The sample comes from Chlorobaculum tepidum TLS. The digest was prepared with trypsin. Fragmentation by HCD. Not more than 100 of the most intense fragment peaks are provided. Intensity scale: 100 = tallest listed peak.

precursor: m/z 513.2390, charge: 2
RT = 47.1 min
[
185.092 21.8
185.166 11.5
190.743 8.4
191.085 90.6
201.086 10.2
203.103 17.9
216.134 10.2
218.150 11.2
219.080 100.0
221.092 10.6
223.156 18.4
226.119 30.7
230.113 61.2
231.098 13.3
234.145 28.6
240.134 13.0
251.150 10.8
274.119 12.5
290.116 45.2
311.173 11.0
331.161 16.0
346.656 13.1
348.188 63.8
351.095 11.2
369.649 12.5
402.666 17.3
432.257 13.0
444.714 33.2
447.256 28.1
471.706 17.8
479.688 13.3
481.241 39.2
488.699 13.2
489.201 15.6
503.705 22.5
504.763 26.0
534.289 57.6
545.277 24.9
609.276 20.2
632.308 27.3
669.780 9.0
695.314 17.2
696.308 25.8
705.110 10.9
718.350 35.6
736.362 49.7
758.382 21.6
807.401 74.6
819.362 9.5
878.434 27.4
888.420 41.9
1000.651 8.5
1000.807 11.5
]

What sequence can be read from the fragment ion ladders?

Precursor (2+) at m/z 513.2390: neutral mass 1024.463 Da.

In the y series, reading runs from the C-terminus and begins at water plus a proton (19.018):
y2 234.145: +215.127 = maybe K + S; order not shown
y3 348.188: +114.043 = N
y4 447.256: +99.068 = V
y5 534.289: +87.033 = S
y 736.362: +202.073 = maybe A + M, or C + V, or D + S; order not shown
y 807.401: +71.039 = A
y 878.434: +71.033 = A
MH+ - last y ion: 147.04 = M(+15.99)

b series, reading in from the N-terminus, initial value a proton (1.007):
b2 219.080: +218.073 = maybe A + M(+15.99), or M + S; order not shown
b3 290.116: +71.036 = A

What the steps support is M[+15.9949]AA[202.073 Da]SVN[215.127 Da]; they leave the rest open.

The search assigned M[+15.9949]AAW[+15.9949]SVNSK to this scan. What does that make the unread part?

The gap of 202.073 is W[+15.9949], calculated 202.074.
The gap of 215.127 is SK, calculated 215.127.
The whole peptide comes to 1024.465 Da, against 1024.463 measured.

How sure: 90%
Fragment annotation:
  191.085 a2
  216.134 y2-H2O
  219.080 b2
  226.119 b3-CH4SO
  234.145 y2
  274.119 int AW[+15.9949]
  290.116 b3
  331.161 y3-NH3
  348.188 y3
  447.256 y4
  481.241 p-CH4SO^2+
  534.289 y5
  718.350 y6-H2O
  736.362 y6
  807.401 y7
  878.434 y8